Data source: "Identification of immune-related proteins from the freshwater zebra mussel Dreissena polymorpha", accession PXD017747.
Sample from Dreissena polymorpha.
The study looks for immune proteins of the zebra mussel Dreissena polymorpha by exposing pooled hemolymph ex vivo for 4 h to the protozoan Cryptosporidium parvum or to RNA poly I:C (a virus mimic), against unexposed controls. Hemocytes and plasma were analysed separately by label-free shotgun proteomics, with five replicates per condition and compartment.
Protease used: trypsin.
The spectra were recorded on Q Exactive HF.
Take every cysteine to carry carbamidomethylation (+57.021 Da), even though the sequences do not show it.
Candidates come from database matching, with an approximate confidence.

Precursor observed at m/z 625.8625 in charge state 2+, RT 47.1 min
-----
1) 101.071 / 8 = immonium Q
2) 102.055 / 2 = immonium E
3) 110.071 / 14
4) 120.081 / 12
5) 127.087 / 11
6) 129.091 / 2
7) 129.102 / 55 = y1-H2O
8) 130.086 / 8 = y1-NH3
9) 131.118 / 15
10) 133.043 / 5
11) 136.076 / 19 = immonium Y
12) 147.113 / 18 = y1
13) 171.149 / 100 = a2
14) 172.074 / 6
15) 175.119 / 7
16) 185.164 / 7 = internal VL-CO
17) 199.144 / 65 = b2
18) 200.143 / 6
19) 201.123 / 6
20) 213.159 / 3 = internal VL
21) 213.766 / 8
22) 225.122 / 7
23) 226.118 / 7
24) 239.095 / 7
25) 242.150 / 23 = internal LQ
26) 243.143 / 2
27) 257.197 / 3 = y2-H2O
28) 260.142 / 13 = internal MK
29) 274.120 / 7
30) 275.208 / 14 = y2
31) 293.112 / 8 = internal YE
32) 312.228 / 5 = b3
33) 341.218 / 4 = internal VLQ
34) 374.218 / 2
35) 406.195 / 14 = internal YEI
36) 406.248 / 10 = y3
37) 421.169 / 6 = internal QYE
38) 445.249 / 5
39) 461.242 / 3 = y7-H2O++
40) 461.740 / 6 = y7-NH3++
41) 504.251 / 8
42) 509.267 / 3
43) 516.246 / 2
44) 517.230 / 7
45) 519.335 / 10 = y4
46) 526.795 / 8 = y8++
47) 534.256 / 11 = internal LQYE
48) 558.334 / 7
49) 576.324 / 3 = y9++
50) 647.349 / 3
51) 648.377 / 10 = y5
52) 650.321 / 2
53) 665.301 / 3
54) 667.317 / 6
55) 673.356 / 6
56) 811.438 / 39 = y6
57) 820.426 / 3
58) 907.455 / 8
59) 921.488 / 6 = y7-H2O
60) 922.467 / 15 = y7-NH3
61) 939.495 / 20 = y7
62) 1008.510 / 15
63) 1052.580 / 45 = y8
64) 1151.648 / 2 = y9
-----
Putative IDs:
#1 VVLQYEIMKK, near certain
Chemical formula: C58H99N13O15S; Backbone bonds with an ion: 9 of 9; From protein: Uncharacterized protein (DPMN_105039, A0A9D4K225); Protein positions: 45-54; Measured neutral mass: 1249.710 Da; Residues the ladder does not order: none